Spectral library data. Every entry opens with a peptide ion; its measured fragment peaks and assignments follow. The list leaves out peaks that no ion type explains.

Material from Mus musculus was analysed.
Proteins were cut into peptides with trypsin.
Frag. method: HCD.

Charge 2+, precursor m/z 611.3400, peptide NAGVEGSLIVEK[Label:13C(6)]
1) 102.055	10 imm E
2) 135.122	48 y1-H2O+
3) 136.106	8 y1-NH3+
4) 153.133	18 y1+
5) 158.092	65 a2+
6) 169.061	11 b2-NH3+
7) 186.087	100 b2+
8) 226.082	9 b3-NH3+
9) 228.134	10 int(AGV)
10) 240.134	8 int(GSL-H2O)
11) 243.109	51 b3+
12) 258.146	5 int(GSL)
13) 264.165	10 y2-H2O+
14) 282.175	12 y2+
15) 314.182	7 a4+
16) 342.177	6 b4+
17) 371.227	6 int(GSLI)
18) 381.243	27 y3+
19) 387.187	7 int(EGSL)
20) 494.328	13 y4+
21) 607.411	5 y5+
22) 751.465	25 y7+
23) 862.500	8 y8-H2O+
24) 880.507	34 y8+
25) 979.577	7 y9+
26) 1036.597	20 y10+
Probability: 99%

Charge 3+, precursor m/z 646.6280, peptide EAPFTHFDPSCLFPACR
1) 102.055	8 a1+
2) 110.071	15 imm H
3) 120.081	100 imm F
4) 173.092	23 a2+
5) 175.119	16 y1+
6) 183.076	4 b2-H2O+
7) 201.086	4 b2+
8) 223.613	17 y4++
9) 349.164	4 y3+
10) 429.190	10 y4-NH3+
11) 446.217	91 y4+
12) 501.209	8 int(THFD)
13) 593.286	36 y5+
14) 630.301	3 int(PFTHF)
15) 706.368	11 y6+
16) 745.327	14 int(PFTHFD)
17) 809.378	12 y7+
18) 896.407	3 y8+
19) 927.398	20 b8-H2O+
20) 993.458	12 y9+
21) 994.466	13 y9+ 13C
22) 1214.484	4 b11-H2O+
23) 1255.563	3 y11+
Probability: 99%

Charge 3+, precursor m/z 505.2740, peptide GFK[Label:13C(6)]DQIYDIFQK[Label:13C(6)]
1) 101.071	14 imm Q
2) 120.081	100 imm F
3) 135.122	36 y1-H2O+
4) 136.076	77 imm Y
5) 136.107	4 y1-NH3+
6) 153.133	10 y1+
7) 177.102	18 a2+
8) 205.097	4 b2+
9) 263.181	11 y2-H2O+
10) 264.165	18 y2-NH3+
11) 281.191	12 y2+
12) 283.140	4 b5-NH3++
13) 322.187	13 b3-NH3+
14) 357.177	4 int(DQI)
15) 376.187	4 int(DIF)
16) 378.208	3 int(K[Label:13C(6)]DQ)
17) 389.218	5 int(IFQ)
18) 392.180	7 int(IYD)
19) 397.217	2 int(FK[Label:13C(6)]D)
20) 428.259	20 y3+
21) 436.227	6 b4-H2O+
22) 454.241	6 b4+
23) 491.291	2 int(K[Label:13C(6)]DQI)
24) 541.343	16 y4+
25) 564.288	3 b5-H2O+
26) 565.270	7 b5-NH3+
27) 582.297	19 b5+
28) 656.370	25 y5+
29) 677.371	3 b6-H2O+
30) 678.359	3 b6-NH3+
31) 695.381	10 b6+
32) 819.432	16 y6+
Probability: 99%

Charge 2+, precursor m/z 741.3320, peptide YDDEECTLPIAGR
1) 112.087	25 imm R-NH3
2) 136.076	93 imm Y
3) 157.108	14 y1-H2O+
4) 158.092	33 y1-NH3+
5) 175.119	96 y1+
6) 215.114	50 y2-NH3+
7) 232.140	26 y2+
8) 251.102	18 a2+
9) 279.097	22 b2+
10) 303.177	12 y3+
11) 394.123	25 b3+
12) 513.314	100 y5+
13) 626.398	15 y6+
14) 727.445	24 y7+
15) 830.454	45 y8+
16) 959.497	29 y9+
17) 1088.536	11 y10+
18) 1203.570	14 y11+
Probability: 99%

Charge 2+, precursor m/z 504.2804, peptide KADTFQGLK
1) 101.071	3 imm Q
2) 101.108	5 a1+
3) 120.081	6 imm F
4) 129.102	100 y1-H2O+
5) 130.086	21 y1-NH3+
6) 147.113	30 y1+
7) 182.129	5 b2-H2O+
8) 183.113	8 b2-NH3+
9) 200.139	6 b2+
10) 260.197	7 y2+
11) 276.134	5 int(FQ)
12) 288.119	3 int(ADT)
13) 297.156	1 b3-H2O+
14) 298.140	3 b3-NH3+
15) 299.172	3 int(QGL)
16) 315.166	6 b3+
17) 317.218	20 y3+
18) 333.156	3 int(FQG)
19) 346.174	4 b6++
20) 374.685	1 b7++
21) 377.183	1 int(TFQ)
22) 416.215	1 b4+
23) 427.266	4 y4-H2O+
24) 428.249	5 y4-NH3+
25) 435.186	1 int(ADTF)
26) 445.277	8 y4+
27) 492.208	2 int(DTFQ)
28) 495.274	4 p-H2O++
29) 495.766	24 p-NH3++
30) 545.273	1 b5-H2O+
31) 563.284	4 b5+
32) 592.344	11 y5+
33) 691.342	1 b6+
34) 693.393	22 y6+
35) 731.338	4 b7-NH3+
36) 748.363	9 b7+
37) 790.406	1 y7-H2O+
38) 791.397	1 y7-NH3+
39) 808.419	45 y7+
40) 833.452	4 a8+
41) 843.438	1 b8-H2O+
42) 844.422	1 b8-NH3+
43) 861.447	9 b8+
44) 879.456	62 y8+
Probability: 99%